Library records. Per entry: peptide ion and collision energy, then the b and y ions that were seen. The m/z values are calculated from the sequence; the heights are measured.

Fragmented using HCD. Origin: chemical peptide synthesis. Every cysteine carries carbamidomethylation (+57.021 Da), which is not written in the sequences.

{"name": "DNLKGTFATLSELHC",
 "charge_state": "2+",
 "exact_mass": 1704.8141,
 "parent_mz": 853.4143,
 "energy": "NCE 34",
 "masses": [179.048, 230.077, 316.107, 343.161, 429.191, 430.203, 471.256, 528.278, 558.234, 629.325, 645.266, 682.337, 738.879, 758.350, 764.394, 776.394, 795.901, 847.431, 859.398, 930.435, 948.479, 1077.503, 1178.551, 1235.573, 1363.667, 1390.721],
 "heights": [40, 100, 77, 14, 21, 2, 1, 9, 7, 4, 17, 14, 3, 8, 2, 2, 1, 3, 10, 12, 2, 7, 5, 20, 4, 2],
 "assignment": ["y1", "b2", "y2", "b3", "y3", "y7++", "b4", "b5", "y4", "b6", "y5", "y12++", "y13++", "y6", "b14++", "b7", "y14++", "b8", "y7", "y8", "b9", "y9", "y10", "y11", "y12", "b13"]}

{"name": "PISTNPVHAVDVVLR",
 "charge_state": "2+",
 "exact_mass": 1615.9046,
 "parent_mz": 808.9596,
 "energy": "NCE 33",
 "masses": [175.119, 211.144, 288.203, 298.176, 387.271, 399.224, 454.769, 486.340, 504.303, 513.267, 552.830, 566.293, 601.367, 609.851, 610.320, 660.375, 700.435, 703.891, 709.388, 760.433, 771.472, 846.447, 908.531, 917.484, 1007.600, 1016.552, 1104.652, 1131.579, 1218.695, 1230.648, 1319.743, 1406.775, 1442.800],
 "heights": [15, 20, 4, 22, 4, 5, 18, 40, 4, 14, 20, 3, 11, 8, 5, 5, 16, 27, 5, 7, 41, 5, 56, 4, 14, 2, 100, 6, 18, 2, 8, 16, 1],
 "assignment": ["y1", "b2", "y2", "b3", "y3", "b4", "y8++", "y4", "y9++", "b5", "y10++", "b11++", "y5", "y11++", "b6", "y12++", "y6", "y13++", "b7", "y14++", "y7", "b8", "y8", "b9", "y9", "b10", "y10", "b11", "y11", "b12", "y12", "y13", "b14"]}

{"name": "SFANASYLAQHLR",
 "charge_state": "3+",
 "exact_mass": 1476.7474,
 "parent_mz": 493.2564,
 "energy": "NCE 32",
 "masses": [175.119, 213.135, 235.108, 288.203, 306.145, 312.682, 369.224, 420.188, 425.262, 450.756, 491.225, 494.272, 529.791, 553.320, 586.812, 622.331, 624.358, 695.865, 737.442, 900.505, 987.537, 1058.574],
 "heights": [29, 1, 57, 17, 9, 7, 10, 1, 29, 13, 2, 24, 21, 38, 10, 20, 100, 1, 67, 41, 45, 19],
 "assignment": ["y1", "y3++", "b2", "y2", "b3", "y5++", "y6++", "b4", "y3", "y7++", "b5", "y8++", "y9++", "y4", "y10++", "y11++", "y5", "y12++", "y6", "y7", "y8", "y9"]}

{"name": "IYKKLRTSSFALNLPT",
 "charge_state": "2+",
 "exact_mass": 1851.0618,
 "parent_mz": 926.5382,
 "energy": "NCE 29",
 "masses": [217.118, 277.155, 330.202, 405.250, 612.859, 646.429, 648.377, 704.919, 761.941, 802.530, 818.483, 867.009, 949.499, 1077.641, 1224.710, 1295.747, 1319.732, 1408.831, 1522.874, 1635.958],
 "heights": [81, 4, 10, 1, 3, 1, 20, 26, 100, 2, 92, 6, 6, 2, 5, 7, 3, 8, 14, 21],
 "assignment": ["y2", "b2", "y3", "b3", "b10++", "b5", "b11++", "b12++", "b13++", "b6", "b14++", "b15++", "y9", "b9", "b10", "b11", "y12", "b12", "b13", "b14"]}

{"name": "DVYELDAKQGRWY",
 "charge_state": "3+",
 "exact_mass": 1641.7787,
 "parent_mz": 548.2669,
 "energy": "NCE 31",
 "masses": [182.081, 215.103, 368.160, 378.166, 419.222, 454.741, 512.254, 568.796, 581.283, 633.317, 709.342, 714.849, 837.437, 908.474, 1023.501, 1136.585],
 "heights": [34, 19, 2, 1, 4, 14, 9, 34, 13, 28, 21, 100, 9, 10, 9, 6],
 "assignment": ["y1", "b2", "y2", "b3", "y6++", "y7++", "y8++", "y9++", "y4", "y10++", "y5", "y11++", "y6", "y7", "y8", "y9"]}

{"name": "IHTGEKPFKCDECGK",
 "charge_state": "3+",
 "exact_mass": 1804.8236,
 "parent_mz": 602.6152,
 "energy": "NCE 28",
 "masses": [147.113, 204.134, 251.150, 352.198, 364.165, 448.684, 493.208, 519.790, 570.744, 608.234, 634.792, 657.319, 699.313, 727.824, 768.265, 778.348, 830.366, 846.877, 896.360, 910.478, 1043.428, 1140.481],
 "heights": [3, 3, 53, 7, 5, 1, 5, 1, 6, 2, 7, 2, 1, 16, 7, 100, 2, 17, 4, 1, 2, 9],
 "assignment": ["y1", "y2", "b2", "b3", "y3", "y7++", "y4", "b9++", "y9++", "y5", "y10++", "b11++", "y11++", "y12++", "y6", "y13++", "b14++", "y14++", "y7", "b8", "y8", "y9"]}

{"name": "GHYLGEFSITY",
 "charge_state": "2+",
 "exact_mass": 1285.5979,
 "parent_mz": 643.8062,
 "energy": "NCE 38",
 "masses": [182.081, 195.088, 283.129, 358.151, 396.213, 402.687, 446.203, 471.235, 528.257, 630.313, 657.299, 759.356, 804.367, 891.400, 1004.484],
 "heights": [88, 72, 87, 100, 2, 1, 4, 27, 18, 3, 50, 2, 22, 26, 3],
 "assignment": ["y1", "b2", "y2", "b3", "y3", "b7++", "b8++", "b4", "b5", "y5", "b6", "y6", "b7", "b8", "b9"]}

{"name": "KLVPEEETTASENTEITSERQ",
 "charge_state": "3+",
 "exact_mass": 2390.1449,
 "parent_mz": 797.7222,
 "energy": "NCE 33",
 "masses": [147.076, 242.186, 260.130, 303.178, 341.255, 432.220, 519.252, 567.350, 620.300, 696.393, 733.384, 765.370, 825.435, 862.427, 926.483, 963.474, 1027.531, 1077.517, 1098.568, 1185.600, 1206.560, 1293.592, 1314.642],
 "heights": [33, 8, 2, 17, 70, 11, 43, 3, 100, 7, 73, 7, 8, 30, 7, 18, 7, 13, 9, 6, 3, 6, 4],
 "assignment": ["y1", "b2", "y4++", "y2", "b3", "y3", "y4", "b5", "y5", "b6", "y6", "b14++", "b7", "y7", "b8", "y8", "b9", "y9", "b10", "b11", "y10", "y11", "b12"]}

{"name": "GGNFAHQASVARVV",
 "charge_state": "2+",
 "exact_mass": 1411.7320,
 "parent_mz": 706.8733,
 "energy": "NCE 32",
 "masses": [115.050, 217.155, 229.093, 373.256, 376.162, 444.293, 447.199, 483.778, 519.296, 543.361, 584.258, 592.830, 598.800, 630.393, 648.334, 649.852, 678.363, 701.430, 712.316, 783.353, 829.489, 870.385, 966.548, 969.454, 1037.585, 1040.491, 1184.653],
 "heights": [4, 3, 35, 9, 17, 17, 12, 74, 16, 11, 37, 15, 36, 40, 19, 10, 5, 96, 29, 14, 100, 5, 87, 4, 40, 4, 3],
 "assignment": ["b2", "y2", "b3", "y3", "b4", "y4", "b5", "y9++", "y10++", "y5", "b6", "y11++", "b12++", "y6", "b13++", "y12++", "y13++", "y7", "b7", "b8", "y8", "b9", "y9", "b10", "y10", "b11", "y11"]}

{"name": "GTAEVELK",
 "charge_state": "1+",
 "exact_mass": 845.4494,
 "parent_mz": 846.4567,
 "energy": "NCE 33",
 "masses": [147.113, 159.076, 230.114, 260.197, 359.156, 389.239, 458.225, 488.308, 587.267, 617.350, 688.388, 700.351],
 "heights": [30, 5, 6, 61, 100, 57, 40, 54, 57, 17, 15, 15],
 "assignment": ["y1", "b2", "b3", "y2", "b4", "y3", "b5", "y4", "b6", "y5", "y6", "b7"]}

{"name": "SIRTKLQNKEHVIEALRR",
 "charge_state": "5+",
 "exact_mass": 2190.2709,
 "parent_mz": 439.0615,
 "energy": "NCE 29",
 "masses": [175.119, 258.174, 322.696, 331.870, 350.229, 379.238, 428.772, 445.921, 455.597, 478.944, 497.301, 535.978, 561.823, 586.367, 625.870, 668.378],
 "heights": [36, 27, 18, 27, 18, 100, 91, 55, 18, 36, 55, 18, 18, 27, 18, 18],
 "assignment": ["y1", "y4++", "y5++", "y8+++", "b6++", "y6++", "y7++", "b11+++", "y11+++", "b12+++", "y8++", "y13+++", "y9++", "b5", "y10++", "b11++"]}

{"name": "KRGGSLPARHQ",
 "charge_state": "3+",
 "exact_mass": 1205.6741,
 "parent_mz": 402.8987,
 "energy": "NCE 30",
 "masses": [147.076, 243.643, 284.135, 300.185, 304.667, 361.209, 399.246, 440.236, 461.746, 486.278, 511.274, 530.810, 599.362, 608.326],
 "heights": [19, 5, 7, 8, 60, 2, 3, 8, 3, 15, 32, 16, 20, 100],
 "assignment": ["y1", "b5++", "y2", "b6++", "y5++", "y6++", "b4", "y3", "y9++", "b5", "y4", "b10++", "b6", "y5"]}